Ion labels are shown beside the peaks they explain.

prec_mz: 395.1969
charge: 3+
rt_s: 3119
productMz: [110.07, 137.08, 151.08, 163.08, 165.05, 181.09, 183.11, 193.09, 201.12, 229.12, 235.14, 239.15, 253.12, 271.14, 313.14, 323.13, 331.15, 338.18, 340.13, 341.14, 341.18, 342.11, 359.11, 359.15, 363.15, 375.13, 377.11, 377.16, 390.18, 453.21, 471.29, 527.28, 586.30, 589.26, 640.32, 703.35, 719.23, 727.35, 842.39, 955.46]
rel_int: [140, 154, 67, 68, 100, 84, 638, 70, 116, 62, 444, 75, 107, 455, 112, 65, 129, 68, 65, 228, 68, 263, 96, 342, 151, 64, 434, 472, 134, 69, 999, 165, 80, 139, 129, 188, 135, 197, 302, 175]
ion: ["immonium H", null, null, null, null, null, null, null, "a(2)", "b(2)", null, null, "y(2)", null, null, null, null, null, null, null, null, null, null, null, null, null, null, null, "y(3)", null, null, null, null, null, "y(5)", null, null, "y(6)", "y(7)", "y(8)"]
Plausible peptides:
  EVLDSHIHAY | 99%
Modified residues: none
Error: +1.6 ppm
Explained intensity: 17%
Cleavages seen: 6 of 9
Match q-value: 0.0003
Species: Homo sapiens
Neutral mass: 1182.569 Da

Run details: The sample was taken from Homo sapiens. Experimental condition: material: primary tumor tissue (large intestine); clinical group: colorectal adenocarcinoma; extract: HLA class I peptides (W6/32 immunoprecipitation). Digestion enzyme: none used. The mass spectrometer used for acquisition was Orbitrap Ascend.